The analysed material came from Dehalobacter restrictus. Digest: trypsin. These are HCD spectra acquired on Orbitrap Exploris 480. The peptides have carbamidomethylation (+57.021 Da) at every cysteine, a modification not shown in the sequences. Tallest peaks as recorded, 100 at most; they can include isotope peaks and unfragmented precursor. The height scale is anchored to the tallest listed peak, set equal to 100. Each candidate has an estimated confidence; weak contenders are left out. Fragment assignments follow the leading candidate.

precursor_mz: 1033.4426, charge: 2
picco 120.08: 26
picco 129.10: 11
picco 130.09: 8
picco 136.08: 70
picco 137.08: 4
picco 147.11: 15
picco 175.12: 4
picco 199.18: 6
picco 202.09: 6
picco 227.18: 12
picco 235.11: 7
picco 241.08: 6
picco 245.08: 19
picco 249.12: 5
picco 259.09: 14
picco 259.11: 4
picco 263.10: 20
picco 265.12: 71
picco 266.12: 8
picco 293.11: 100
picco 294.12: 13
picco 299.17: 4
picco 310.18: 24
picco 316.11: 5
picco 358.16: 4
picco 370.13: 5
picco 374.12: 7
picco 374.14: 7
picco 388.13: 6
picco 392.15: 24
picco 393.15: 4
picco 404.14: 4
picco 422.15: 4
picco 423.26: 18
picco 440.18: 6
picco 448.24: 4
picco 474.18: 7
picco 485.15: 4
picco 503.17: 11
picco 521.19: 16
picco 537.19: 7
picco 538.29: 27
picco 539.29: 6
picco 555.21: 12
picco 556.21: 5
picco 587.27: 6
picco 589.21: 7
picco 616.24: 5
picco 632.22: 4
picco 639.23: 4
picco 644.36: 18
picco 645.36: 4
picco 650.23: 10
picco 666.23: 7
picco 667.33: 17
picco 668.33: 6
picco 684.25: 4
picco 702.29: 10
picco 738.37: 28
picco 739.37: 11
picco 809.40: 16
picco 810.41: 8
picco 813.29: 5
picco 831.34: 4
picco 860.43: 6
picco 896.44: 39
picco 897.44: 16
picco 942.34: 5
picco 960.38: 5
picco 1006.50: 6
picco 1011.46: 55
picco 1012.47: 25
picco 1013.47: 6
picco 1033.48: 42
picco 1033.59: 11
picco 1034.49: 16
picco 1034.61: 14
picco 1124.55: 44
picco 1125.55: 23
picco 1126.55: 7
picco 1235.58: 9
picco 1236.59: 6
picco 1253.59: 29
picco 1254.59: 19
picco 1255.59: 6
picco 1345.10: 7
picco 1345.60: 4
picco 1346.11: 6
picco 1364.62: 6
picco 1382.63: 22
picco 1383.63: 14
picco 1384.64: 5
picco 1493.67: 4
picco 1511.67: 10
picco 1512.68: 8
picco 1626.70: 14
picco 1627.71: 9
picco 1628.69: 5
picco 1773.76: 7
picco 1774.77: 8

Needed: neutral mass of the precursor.
The calculation (m/z − 1.00728) × 2 returns 2064.871 Da.

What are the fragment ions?
293.11 b2; 265.12 a2; 136.08 imm(Y); 1011.46 y9; 1124.55 y10; 896.44 y8; 1253.59 y11; 738.37 y6; 538.29 y4; 120.08 imm(F); 1012.47 y9 isotope; 392.15 internal EFD; 310.18 y2; 1125.55 y10 isotope; 1382.63 y12; 263.10 internal FD; 245.08 internal DE; 1254.59 y11 isotope; 423.26 y3; 667.33 y5; 897.44 y8 isotope; 809.40 y7; 521.19 internal EFDE; 147.11 y1; 1626.70 y14; 1383.63 y12 isotope; 259.09 internal EE; 294.12 b2 isotope; 555.21 b4; 739.37 y6 isotope; 129.10 y1-H2O; 1511.67 y13; 1235.58 y11-H2O; 1627.71 y14 isotope; 266.12 a2 isotope; 1512.68 y13 isotope; 810.41 y7 isotope; 1774.77 y15 isotope; 130.09 y1-NH3; 1126.55 y10 2nd isotope; 374.12 internal DEE; 1773.76 y15; 374.14 internal EFD-H2O; 235.11 internal FD-CO; 1013.47 y9 2nd isotope; 539.29 y4 isotope; 1236.59 y11-H2O isotope; 241.08 internal EE-H2O; 1255.59 y11 2nd isotope; 440.18 b3; 1364.62 y12-H2O; 668.33 y5 isotope; 388.13 internal EEE; 942.34 b7; 370.13 internal EEE-H2O; 316.11 internal AED; 813.29 b6; 1384.64 y12 2nd isotope; 556.21 b4 isotope; 393.15 internal EFD isotope; 684.25 b5; 358.16 internal ELD; 137.08 imm(Y) isotope; 1493.67 y13-H2O

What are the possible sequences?
YEFDEEELDSAAEDLYK (99%)

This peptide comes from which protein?
PceT protein (pceT, Q6EXA6), residues 192 to 208 (other genes whose proteins hold it: 1).

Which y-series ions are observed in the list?
y1, y2, y3, y4, y5, y6, y7, y8, y9, y10, y11, y12, y13, y14 and y15.

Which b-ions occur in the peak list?
b2, b3, b4, b5, b6 and b7.

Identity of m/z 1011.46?
m/z 1011.46 is y9: the last 9 residues (DSAAEDLYK), charge 1+.